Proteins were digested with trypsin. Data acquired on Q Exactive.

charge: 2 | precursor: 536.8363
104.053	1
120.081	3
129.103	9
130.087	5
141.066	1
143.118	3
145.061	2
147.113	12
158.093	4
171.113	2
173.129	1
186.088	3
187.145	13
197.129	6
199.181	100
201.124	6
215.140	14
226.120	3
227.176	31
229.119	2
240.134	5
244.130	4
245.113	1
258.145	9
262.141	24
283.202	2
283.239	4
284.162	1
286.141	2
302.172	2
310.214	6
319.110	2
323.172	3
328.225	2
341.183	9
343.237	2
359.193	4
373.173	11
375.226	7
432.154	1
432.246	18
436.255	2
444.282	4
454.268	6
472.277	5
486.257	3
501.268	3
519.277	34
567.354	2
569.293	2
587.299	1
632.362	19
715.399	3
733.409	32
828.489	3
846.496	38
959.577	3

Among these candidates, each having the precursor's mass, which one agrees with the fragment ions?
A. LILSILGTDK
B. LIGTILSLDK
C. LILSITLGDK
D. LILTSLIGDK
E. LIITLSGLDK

E
Matched b and y ions by option: 6 for A, 6 for B, 7 for C, 8 for D and 10 for E.

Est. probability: 99%
Assignments:
| m/z | ion |
|---|---|
| 129.103 | y1-H2O |
| 130.087 | y1-NH3 |
| 143.118 | int. GL-CO |
| 145.061 | int. SG |
| 147.113 | y1 |
| 171.113 | int. GL |
| 173.129 | int. LS-CO |
| 187.145 | int. IT-CO |
| 197.129 | int. IT-H2O |
| 199.181 | a2 |
| 201.124 | int. LS |
| 215.140 | int. IT |
| 227.176 | b2 |
| 229.119 | int. LD |
| 240.134 | int. LSG-H2O |
| 244.130 | y2-H2O |
| 245.113 | y2-NH3 |
| 258.145 | int. LSG |
| 262.141 | y2 |
| 284.162 | int. TLS-H2O |
| 286.141 | int. GLD |
| 302.172 | int. TLS |
| 310.214 | int. IIT-H2O |
| 328.225 | int. IIT |
| 359.193 | int. TLSG |
| 373.173 | int. SGLD |
| 375.226 | y3 |
| 432.246 | y4 |
| 501.268 | y5-H2O |
| 519.277 | y5 |
| 632.362 | y6 |
| 715.399 | y7-H2O |
| 733.409 | y7 |
| 828.489 | y8-H2O |
| 846.496 | y8 |
| 959.577 | y9 |